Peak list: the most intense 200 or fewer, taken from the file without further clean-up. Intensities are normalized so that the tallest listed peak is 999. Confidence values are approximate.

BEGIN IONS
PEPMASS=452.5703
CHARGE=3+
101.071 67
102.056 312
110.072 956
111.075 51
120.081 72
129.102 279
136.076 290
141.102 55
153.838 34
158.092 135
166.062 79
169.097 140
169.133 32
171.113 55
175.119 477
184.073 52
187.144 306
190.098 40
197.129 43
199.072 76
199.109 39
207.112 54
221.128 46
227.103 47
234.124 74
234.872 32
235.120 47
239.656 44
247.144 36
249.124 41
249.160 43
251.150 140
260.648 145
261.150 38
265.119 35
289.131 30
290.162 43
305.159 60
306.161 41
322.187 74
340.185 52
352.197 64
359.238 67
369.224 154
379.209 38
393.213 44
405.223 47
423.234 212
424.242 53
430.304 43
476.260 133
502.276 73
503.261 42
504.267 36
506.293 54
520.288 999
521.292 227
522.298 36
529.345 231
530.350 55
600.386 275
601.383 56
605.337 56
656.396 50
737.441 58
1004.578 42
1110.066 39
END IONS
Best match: KTYINSEPTFR [99%]
Modified residues: none; Formula: C61H94N16O19; Precursor mass error: +0.7 ppm; Matched intensity: 42%; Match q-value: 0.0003; Organism: Neurospora crassa; Precursor neutral mass: 1354.689 Da; Order not shown by the fragments: K1-Y3, N5-E7
Identified fragments: imm E (102.06); imm F (120.08); imm Y (136.08); y1-NH3 (158.09); y1 (175.12); y4^2 (260.65); y4^2 13C (261.15); y2-NH3 (305.16); y2 (322.19); b3 (393.21); y3-H2O (405.22); y3 (423.23); y4-H2O (502.28); y4-NH3 (503.26); b4 (506.29); y4 (520.29); y4 13C (521.29); y4 13C2 (522.30)

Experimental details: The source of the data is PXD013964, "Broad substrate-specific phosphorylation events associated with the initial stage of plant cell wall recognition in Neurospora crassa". The origin of the sample is Neurospora crassa. The sample: strain: FGSC 2489; genotype: wild type; medium: Vogel's salts, pre-grown on 2% sucrose; treatment: D-galacturonic acid + L-rhamnose; dose: 1 mM each; time: 2 minute. Protein digestion was performed with trypsin. Spectra were acquired on Q Exactive.